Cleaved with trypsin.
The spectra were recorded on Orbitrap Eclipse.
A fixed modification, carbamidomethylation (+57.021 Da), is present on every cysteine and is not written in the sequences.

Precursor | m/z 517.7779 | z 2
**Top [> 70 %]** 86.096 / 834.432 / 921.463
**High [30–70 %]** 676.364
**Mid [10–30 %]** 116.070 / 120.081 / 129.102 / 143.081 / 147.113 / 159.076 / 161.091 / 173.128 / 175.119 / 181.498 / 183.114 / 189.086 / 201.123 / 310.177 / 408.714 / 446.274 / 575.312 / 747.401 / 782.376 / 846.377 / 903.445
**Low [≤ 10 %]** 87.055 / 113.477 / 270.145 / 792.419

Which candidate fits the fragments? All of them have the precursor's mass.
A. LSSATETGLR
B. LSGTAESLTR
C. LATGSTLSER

Option: A; peptide: LSSATETGLR. b and y ions matched to peaks: 8 for A, 5 for B and 2 for C.

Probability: 99%
Assignments:
* 175.119 = y1
* 446.274 = y4
* 575.312 = y5
* 676.364 = y6
* 747.401 = y7
* 834.432 = y8
* 921.463 = y9
* 201.123 = b2
* 408.714 = y8-18^2+
* 903.445 = y9-18
* 183.114 = b2-18
* 270.145 = b3-18
* 173.128 = a2
* 159.076 = int(SA)
* 86.096 = L/I immonium